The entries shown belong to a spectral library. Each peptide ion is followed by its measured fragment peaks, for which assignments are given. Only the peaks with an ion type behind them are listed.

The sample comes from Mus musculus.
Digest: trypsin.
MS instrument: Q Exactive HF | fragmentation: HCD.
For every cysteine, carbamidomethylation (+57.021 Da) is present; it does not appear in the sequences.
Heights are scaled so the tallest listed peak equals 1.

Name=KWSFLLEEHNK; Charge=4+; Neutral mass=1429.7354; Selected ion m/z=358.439
120.080/1.00 [immonium F]
129.102/0.60 [y1-H2O]
130.086/0.38 [y1-NH3]
147.112/0.53 [y1]
158.092/0.06 [b2++]
159.091/0.07 [immonium W]
244.126/0.05 [y2-NH3]
261.154/0.09 [y2]
396.148/0.07 [internal-EEH]
398.214/0.07 [y3]
402.211/0.08 [b3]
527.252/0.06 [y4]
549.281/0.08 [b4]
656.294/0.24 [y5]
769.381/0.06 [y6]
$$$$
Estimated probability: 0.99

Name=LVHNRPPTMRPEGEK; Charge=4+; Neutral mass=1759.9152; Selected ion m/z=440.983
129.102/0.84 [y1-H2O]
130.086/0.61 [y1-NH3]
147.112/0.47 [y1]
185.164/1.00 [a2]
195.111/0.04 [internal-PP]
199.107/0.04 [internal-PT]
209.139/0.05 [internal-VH-CO]
213.159/0.11 [b2]
237.133/0.15 [internal-VH]
252.108/0.12 [internal-HN]
271.150/0.13 [internal-NR]
333.175/0.06 [y3]
350.216/0.06 [b3]
387.946/0.22 [y13++++]
388.198/0.13 [y13++++ 13C]
408.208/0.12 [internal-HNR]
471.238/0.18 [y12+++]
474.230/0.32 [y8++]
516.926/0.70 [y13+++]
522.759/0.04 [y9++]
549.943/0.05 [y14+++]
559.263/0.07 [y5]
571.283/0.04 [y10++]
697.345/0.04 [y12-H2O++]
697.846/0.07 [y12-NH3++]
706.354/0.22 [y12++]
1044.512/0.04 [y9]
$$$$
Estimated probability: 0.99

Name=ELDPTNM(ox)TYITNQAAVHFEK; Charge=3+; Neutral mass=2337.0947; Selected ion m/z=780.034
120.081/0.13 [immonium F]
129.101/0.22 [y1-H2O]
130.086/0.14 [y1-NH3]
136.075/0.97 [immonium Y]
147.112/0.21 [y1]
171.112/0.14 [internal-AV]
199.107/0.12 [internal-PT]
215.138/1.00 [a2]
216.097/0.14 [internal-TN]
225.122/0.54 [b2-H2O]
243.108/0.05 [internal-NQ]
243.133/0.11 [b2]
262.084/0.11 [internal-NM(ox)]
276.154/0.10 [y2]
285.132/0.12 [internal-HF]
313.149/0.13 [internal-PTN]
340.148/0.27 [b3-H2O]
423.223/0.24 [y3]
460.184/0.10 [internal-PTNM(ox)]
560.280/0.55 [y4]
659.351/0.22 [y5]
724.291/0.13 [internal-PTNM(ox)TY]
730.383/0.34 [y6]
801.423/0.37 [y7]
912.452/0.09 [y8-NH3]
990.974/0.09 [y17++]
1043.522/0.16 [y9]
1127.536/0.05 [y10-NH3]
1144.572/0.36 [y10]
1257.654/0.16 [y11]
1420.715/0.11 [y12]
$$$$
Estimated probability: 0.99

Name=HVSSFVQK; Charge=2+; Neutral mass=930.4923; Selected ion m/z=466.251
120.081/0.39 [immonium F]
129.102/0.61 [y1-H2O]
130.086/0.44 [y1-NH3]
147.112/0.43 [y1]
209.139/1.00 [a2]
228.133/0.06 [internal-VQ]
237.133/0.61 [b2]
257.160/0.21 [y2-H2O]
258.143/0.35 [y2-NH3]
275.171/0.16 [y2]
304.127/0.18 [internal-SSF-H2O]
322.139/0.12 [internal-SSF]
324.164/0.03 [b3]
374.238/0.08 [y3]
393.183/0.05 [b4-H2O]
411.197/0.08 [b4]
421.206/0.11 [internal-VSSF]
530.272/0.10 [a5]
540.255/0.23 [b5-H2O]
558.265/0.32 [b5]
629.339/0.12 [a6]
639.319/0.05 [b6-H2O]
657.332/0.17 [b6]
678.341/0.03 [y6-NH3]
695.370/0.23 [y6]
785.395/0.03 [b7]
794.432/0.16 [y7]
$$$$
Estimated probability: 0.99